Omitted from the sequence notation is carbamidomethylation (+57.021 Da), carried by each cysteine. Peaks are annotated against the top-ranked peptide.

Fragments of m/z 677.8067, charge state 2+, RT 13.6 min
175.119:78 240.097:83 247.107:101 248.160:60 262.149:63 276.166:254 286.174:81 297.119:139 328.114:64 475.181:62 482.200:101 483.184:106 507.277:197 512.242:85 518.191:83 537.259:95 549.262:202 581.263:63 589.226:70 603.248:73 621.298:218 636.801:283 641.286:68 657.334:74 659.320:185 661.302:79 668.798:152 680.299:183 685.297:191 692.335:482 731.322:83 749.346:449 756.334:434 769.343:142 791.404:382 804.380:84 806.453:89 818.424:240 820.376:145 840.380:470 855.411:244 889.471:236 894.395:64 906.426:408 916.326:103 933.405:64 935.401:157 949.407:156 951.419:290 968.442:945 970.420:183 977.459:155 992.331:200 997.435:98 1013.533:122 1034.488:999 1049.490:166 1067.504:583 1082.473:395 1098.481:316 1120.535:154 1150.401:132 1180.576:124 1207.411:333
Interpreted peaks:
m/z 175.119: y1+ +R
m/z 276.166: y2+ +T
m/z 685.297: y5+ +FM[Oxidation]D
m/z 756.334: y6+ +A
m/z 970.420: y8+ +DV
m/z 1098.481: y10+ +GA
m/z 621.298: y5-CH4SO+
m/z 692.335: y6-CH4SO+
m/z 791.404: y7-CH4SO+
m/z 906.426: y8-CH4SO+
m/z 1034.488: y10-CH4SO+
m/z 240.097: b2-NH3+
m/z 297.119: b3-NH3+
m/z 482.200: b5-H2O+
m/z 483.184: b5-NH3+
m/z 581.263: b6-H2O+
m/z 668.798: precursor-H2O++
Top hit: QQGADVAFM[Oxidation]DTR
Chance of being right: 99%
Formula: C55H87N17O21S
Monoisotopic mass: 1353.5983 Da
Precursor error: +0.4 ppm
Order not fixed by the main ion series: G3-A4, D5-V6, F8-D10

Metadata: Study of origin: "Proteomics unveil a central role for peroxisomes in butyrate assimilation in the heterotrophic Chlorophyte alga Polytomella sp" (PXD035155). The material is from Polytomella sp. SAG 198.80. The study asks which metabolic pathways let the non-photosynthetic green alga Polytomella sp. assimilate butyrate, a volatile fatty acid found in dark fermentation effluents. Cells were grown on acetate or butyrate at 1 gC/L, sampled in exponential phase and compared by label-free quantitative proteomics, with three biological replicates per carbon source. Enzymatic digestion was performed using trypsin. The instrument was Q Exactive HF.